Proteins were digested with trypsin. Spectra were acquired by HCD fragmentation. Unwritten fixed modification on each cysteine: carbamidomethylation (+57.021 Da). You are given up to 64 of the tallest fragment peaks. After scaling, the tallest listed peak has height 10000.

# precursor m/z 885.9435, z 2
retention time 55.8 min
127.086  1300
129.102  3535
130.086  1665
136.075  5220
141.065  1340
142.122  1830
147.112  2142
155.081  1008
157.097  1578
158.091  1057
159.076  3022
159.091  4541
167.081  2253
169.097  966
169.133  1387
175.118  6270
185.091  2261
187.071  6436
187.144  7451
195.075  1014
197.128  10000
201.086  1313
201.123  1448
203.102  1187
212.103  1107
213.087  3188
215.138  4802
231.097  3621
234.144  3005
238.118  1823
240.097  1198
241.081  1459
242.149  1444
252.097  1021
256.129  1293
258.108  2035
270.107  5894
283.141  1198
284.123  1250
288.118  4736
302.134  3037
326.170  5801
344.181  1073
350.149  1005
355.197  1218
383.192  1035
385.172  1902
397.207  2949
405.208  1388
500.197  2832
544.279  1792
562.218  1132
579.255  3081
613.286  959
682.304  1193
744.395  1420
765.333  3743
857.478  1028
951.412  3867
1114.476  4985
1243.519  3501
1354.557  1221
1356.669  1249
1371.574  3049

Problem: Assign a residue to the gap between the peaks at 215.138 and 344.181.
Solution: Gap 129.043: glutamate (E), residue mass 129.043.

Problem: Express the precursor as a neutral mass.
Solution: 1769.872 Da, i.e. (m/z − 1.00728) × 2.

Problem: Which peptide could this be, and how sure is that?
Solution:
1. ITEAPSAEDLSLFYSK - 99%

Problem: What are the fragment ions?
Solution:
129.102  y1-H2O
130.086  y1-NH3
136.075  Y immonium
147.112  y1
187.144  a2
197.128  b2-H2O
215.138  b2
234.144  y2
238.118  internal APS-H2O
256.129  internal APS
270.107  internal SAE-H2O
284.123  internal TEA-H2O
288.118  internal SAE
302.134  internal TEA
326.170  b3-H2O
344.181  b3
385.172  internal EAPS
397.207  y3
500.197  internal PSAED
544.279  y4
744.395  y6
857.478  y7
1356.669  y12

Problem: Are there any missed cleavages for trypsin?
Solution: None.

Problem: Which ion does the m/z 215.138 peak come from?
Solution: You are looking at b2 at m/z 215.138, which corresponds to the first 2 residues (IT), charge 1+.

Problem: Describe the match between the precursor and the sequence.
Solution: Taking 885.9434 as the calculated m/z, the error equals +0.1 ppm.

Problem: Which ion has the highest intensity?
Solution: At m/z 197.128 the ion is b2-H2O, which denotes the first 2 residues (IT), charge 1+ after loss of water.